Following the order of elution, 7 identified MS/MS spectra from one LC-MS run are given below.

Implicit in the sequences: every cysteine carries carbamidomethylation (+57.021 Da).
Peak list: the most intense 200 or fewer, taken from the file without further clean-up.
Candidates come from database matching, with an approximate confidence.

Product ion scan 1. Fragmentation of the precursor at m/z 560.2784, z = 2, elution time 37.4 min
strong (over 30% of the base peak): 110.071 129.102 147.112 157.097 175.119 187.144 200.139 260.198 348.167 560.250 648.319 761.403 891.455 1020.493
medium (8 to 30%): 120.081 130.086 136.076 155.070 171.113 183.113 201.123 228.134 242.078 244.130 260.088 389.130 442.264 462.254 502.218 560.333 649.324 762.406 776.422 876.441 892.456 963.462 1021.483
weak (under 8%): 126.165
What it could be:
* VGSDLGESDIK (99%)
Interpreted peaks: y6 648.319, a2 129.102, y10 1020.493, b2 157.097, y2 260.198, y1 147.112, y7 761.403, y9 963.462, y4 462.254, y1-NH3 130.086, GSD-H2O internal 242.078, GSD internal 260.088, GESD internal 389.130, y8 876.441, y6 isotope 649.324, y7 isotope 762.406, LG internal 171.113, b3 244.130

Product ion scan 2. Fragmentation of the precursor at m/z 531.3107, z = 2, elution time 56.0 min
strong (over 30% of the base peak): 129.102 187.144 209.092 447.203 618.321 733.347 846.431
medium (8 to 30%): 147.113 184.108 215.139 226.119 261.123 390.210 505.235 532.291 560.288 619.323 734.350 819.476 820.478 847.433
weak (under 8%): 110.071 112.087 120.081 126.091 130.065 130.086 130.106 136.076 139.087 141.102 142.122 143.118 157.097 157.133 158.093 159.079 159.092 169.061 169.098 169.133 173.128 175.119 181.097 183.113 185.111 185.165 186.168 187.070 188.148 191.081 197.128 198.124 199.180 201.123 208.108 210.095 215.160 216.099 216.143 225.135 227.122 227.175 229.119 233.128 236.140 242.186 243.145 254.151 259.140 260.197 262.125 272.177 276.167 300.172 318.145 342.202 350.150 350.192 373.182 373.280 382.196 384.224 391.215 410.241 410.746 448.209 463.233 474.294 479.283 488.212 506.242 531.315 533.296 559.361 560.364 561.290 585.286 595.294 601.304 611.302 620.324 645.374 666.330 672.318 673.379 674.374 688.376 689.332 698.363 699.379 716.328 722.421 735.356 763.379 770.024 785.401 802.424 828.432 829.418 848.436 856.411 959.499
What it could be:
* NKPYWIIK (99%)
Interpreted peaks: y1-H2O 129.102, y6 819.476, b2-NH3 226.119, y1 147.113, y6 isotope 820.478, y2 260.197, y1-NH3 130.086, y4 559.361, imm(W) 159.092, y3 373.280, b5 689.332, y5 722.421, b2-H2O 225.135, b2 243.145, y6 2+ 410.241, imm(Y) 136.076, y1-H2O isotope 130.106, b5-NH3 672.318, y4 isotope 560.364, y6 2+ isotope 410.746, b6 802.424, b6-NH3 785.401, b2-NH3 isotope 227.122, y2-H2O 242.186, y7 2+ 474.294
Probably mixed in: TLLDIDNTR/2 at m/z 530.79, with y1 175.119, b2 215.139, y2 276.167, y3 390.210, y4 505.235, y5 618.321, y6 733.347, y7 846.431

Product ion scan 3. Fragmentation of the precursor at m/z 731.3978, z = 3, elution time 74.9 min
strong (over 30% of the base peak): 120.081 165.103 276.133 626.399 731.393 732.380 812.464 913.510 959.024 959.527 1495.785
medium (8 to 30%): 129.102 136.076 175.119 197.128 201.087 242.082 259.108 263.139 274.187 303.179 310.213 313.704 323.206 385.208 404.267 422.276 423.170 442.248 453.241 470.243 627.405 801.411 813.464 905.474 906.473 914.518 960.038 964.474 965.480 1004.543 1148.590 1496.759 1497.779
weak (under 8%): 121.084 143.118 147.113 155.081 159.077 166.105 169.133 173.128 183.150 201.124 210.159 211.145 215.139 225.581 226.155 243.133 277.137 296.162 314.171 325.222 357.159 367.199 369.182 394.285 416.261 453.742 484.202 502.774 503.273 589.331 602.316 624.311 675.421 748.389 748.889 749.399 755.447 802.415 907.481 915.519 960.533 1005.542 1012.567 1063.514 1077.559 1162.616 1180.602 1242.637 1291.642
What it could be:
* FQPPKVPGVDDVTGEPLIQR (99%)
Interpreted peaks: imm(F) 120.081, y5 626.399, y8 913.510, y18 2+ 959.024, parent 3+ 731.393, y7 812.464, y18 2+ isotope 959.527, y14 1495.785, b2 276.133, b4 470.243, y8 isotope 914.518, y7 isotope 813.464, PPK internal 323.206, y1 175.119, PPKV internal 422.276, b2-NH3 259.108, y5 2+ 313.704, a4 442.248, y5 isotope 627.405, y2 303.179, VP internal 197.128, TG internal 159.077, y14 2+ 748.389, b11 1180.602, PK internal 226.155, y14 2+ isotope 748.889, y6 755.447, y8 2nd isotope 915.519, imm(F) isotope 121.084, PL-CO internal 183.150, PL internal 211.145, y11 1242.637, y9 1012.567, VT internal 201.124, PGVDD internal 484.202, b2 isotope 277.137, VP-CO internal 169.133, y3 416.261, PG internal 155.081, VT-CO internal 173.128, PKV internal 325.222

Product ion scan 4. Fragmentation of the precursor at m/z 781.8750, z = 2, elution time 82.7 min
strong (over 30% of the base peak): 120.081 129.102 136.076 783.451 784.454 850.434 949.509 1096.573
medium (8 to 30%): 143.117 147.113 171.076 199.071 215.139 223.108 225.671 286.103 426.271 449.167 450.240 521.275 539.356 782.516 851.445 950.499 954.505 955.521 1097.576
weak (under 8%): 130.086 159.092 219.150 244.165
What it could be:
* ESSYFVDTIATMAK (90%)
Interpreted peaks: imm(Y) 136.076, imm(F) 120.081, y10 1096.573, y1-H2O 129.102, y8 850.434, y9 949.509, b3-H2O 286.103, b4-H2O 449.167, y5 521.275, y4 450.240, y10 isotope 1097.576, b2-H2O 199.071, TI internal 215.139, y1 147.113, y1-NH3 130.086

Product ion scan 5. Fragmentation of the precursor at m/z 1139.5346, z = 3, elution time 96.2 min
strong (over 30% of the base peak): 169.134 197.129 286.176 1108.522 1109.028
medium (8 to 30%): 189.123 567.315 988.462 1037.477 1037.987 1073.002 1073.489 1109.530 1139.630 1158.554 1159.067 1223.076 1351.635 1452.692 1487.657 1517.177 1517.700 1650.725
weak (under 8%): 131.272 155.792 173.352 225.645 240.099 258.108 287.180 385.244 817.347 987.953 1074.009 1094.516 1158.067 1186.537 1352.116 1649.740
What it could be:
* LSGDDVGELHYHYYPVEVAAVEQEMAEVPVA (90%)
Interpreted peaks: y3 286.176, PV internal 197.129, PV-CO internal 169.134, b20 2+ 1108.522, b20 2+ isotope 1109.028, b20 2+ 2nd isotope 1109.530, b19 2+ 1073.002, b18 2+ 1037.477, b18 2+ isotope 1037.987, y6-H2O 567.315, y2 189.123, b14 1649.740, b21 2+ 1158.067, y4 385.244, y3 isotope 287.180, EQ-H2O internal 240.099, b11 1186.537, b17 2+ 987.953, EQ internal 258.108

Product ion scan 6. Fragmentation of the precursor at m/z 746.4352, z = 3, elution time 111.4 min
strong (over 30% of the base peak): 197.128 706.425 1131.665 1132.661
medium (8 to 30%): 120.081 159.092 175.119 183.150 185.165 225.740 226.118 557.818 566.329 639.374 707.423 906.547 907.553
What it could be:
* LVDPTLPISVAPQSIVFATLR (90%)
Interpreted peaks: y10 1131.665, y6 706.425, y10 isotope 1132.661, y8 906.547, y10 2+ 566.329, b6 639.374, y10-NH3 2+ 557.818, y1 175.119, y8 isotope 907.553, a2 185.165, y6 isotope 707.423, PQ internal 226.118, imm(F) 120.081

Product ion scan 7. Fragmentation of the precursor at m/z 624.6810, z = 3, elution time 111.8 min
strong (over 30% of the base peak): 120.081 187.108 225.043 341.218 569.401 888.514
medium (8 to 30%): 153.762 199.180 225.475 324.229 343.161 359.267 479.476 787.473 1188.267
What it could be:
* DVQWLQTITSMPILVK (90%)
Interpreted peaks: a2 187.108, y8 888.514, y5 569.401, y3 359.267, y7 787.473, b3 343.161, PIL internal 324.229

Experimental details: Sample species: Solanum lycopersicum. Conditions of this sample: strain: Micro-Tom; material: stamens from 10 mm floral buds. The protease used was trypsin. The mass spectrometer was Q Exactive.